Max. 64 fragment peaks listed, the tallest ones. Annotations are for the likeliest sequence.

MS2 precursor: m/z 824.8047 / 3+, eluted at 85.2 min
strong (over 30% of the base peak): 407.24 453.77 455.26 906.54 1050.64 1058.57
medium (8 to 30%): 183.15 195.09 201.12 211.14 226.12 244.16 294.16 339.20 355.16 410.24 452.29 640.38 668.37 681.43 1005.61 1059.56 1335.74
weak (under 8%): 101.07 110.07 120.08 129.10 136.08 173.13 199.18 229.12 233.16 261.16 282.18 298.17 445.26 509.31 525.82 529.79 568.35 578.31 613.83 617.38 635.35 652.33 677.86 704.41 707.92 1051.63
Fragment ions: y2 +PK (244.16) | y4 +PN (455.26) | y5 +L (568.35) | y6 +L (681.43) | y8 +PQ (906.54) | y8++ (453.77) | y9 +V (1005.61) | y13++ (707.92) | b2 +GH (195.09) | b3 +V (294.16) | b4 +L (407.24) | b6 +PI (617.38) | b7 +S (704.41) | b11 (1058.57) | b11++ (529.79) | b12++ +P (578.31) | y1-H2O (129.10) | y8-NH3++ (445.26) | int. IS-CO (173.13) | int. LP-CO (183.15) | int. IS (201.12) | int. LP (211.14) | int. PQ (226.12) | int. PLA (282.18) | int. PIS (298.17) | int. PQL (339.20) | int. PAGE (355.16) | int. PLAQ (410.24) | int. PQLL (452.29) | int. PLAQV (509.31) | imm(Q) (101.07) | imm(H) (110.07)
Proposed sequence: GHVLPISPAGEPLAQVPQLLPNPK
Probability correct: 0.99
PTMs: none | Chemical formula: C114H186N30O31 | Monoisotopic mass: 2471.3900 Da | Mass error: +0.9 ppm | Share of listed intensity explained: 74% | Cleavages seen: 13 of 23 | From protein: Coiled-coil domain-containing protein 181 (Ccdc181, Q80ZU5) | Neutral mass: 2471.392 Da | Residues the ladder does not order: G1-H2, P5-I6, P8-E11, L13-Q15, P17-Q18, P21-N22, P23-K24

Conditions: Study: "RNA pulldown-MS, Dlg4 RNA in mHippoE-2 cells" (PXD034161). This sample is of Mus musculus origin. Recorded for this sample: strain: mHippoE-2; material: hippocampal cell line lysate; extract: RNA pulldown, streptavidin-agarose, biotin elution. Cleaved with trypsin. Instrument used: Q Exactive HF.